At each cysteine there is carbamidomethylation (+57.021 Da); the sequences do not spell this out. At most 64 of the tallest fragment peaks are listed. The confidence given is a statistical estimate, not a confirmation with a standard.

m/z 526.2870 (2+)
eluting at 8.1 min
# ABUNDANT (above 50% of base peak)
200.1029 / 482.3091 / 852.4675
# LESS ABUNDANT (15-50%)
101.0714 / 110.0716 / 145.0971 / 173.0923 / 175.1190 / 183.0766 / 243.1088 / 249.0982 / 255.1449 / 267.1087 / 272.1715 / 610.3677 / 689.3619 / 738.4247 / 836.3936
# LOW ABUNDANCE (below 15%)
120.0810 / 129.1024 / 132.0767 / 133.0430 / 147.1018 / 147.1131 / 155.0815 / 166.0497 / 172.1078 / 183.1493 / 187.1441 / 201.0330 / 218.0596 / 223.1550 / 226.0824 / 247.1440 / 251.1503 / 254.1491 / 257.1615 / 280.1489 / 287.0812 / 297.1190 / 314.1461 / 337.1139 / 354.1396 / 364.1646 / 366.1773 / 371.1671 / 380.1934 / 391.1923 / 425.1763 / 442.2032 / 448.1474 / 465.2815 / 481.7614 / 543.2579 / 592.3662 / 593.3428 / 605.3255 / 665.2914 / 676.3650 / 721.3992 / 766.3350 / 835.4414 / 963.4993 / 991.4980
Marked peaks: y1 +R = 175.1190, y2 +P = 272.1715, y4 +PL = 482.3091, y5 +Q = 610.3677, y6 +Q = 738.4247, y7 +N = 852.4675, b2 +AQ = 200.1029, b3 +N = 314.1461, b4 +Q = 442.2032, y2-NH3 = 255.1449, y4-NH3 = 465.2815, y5-NH3 = 593.3428, y6-NH3 = 721.3992, y7-NH3 = 835.4414, y8-NH3 = 963.4993, b2-NH3 = 183.0766, b3-NH3 = 297.1190, b4-NH3 = 425.1763, a2 = 172.1078, int. QN = 243.1088, int. QNQ = 371.1671, immonium Q = 101.0714
Putative peptide: AQNQQPLPR (prob. 0.99)
PTMs: none; Formula: C44H74N16O14; Precursor error: +2.3 ppm; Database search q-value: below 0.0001; Protein's organism: Chlamydomonas reinhardtii; Precursor neutral mass: 1050.559 Da; Residues the ladder does not order: A1-Q2, P6-L7

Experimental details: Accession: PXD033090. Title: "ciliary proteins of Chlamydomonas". Derived from Chlamydomonas reinhardtii. The sample: strain: 21gr (CC-1690, mt+); genotype: wild type; material: cilia. The protease here was trypsin. Mass spectrometer Q Exactive HF, fragmentation HCD.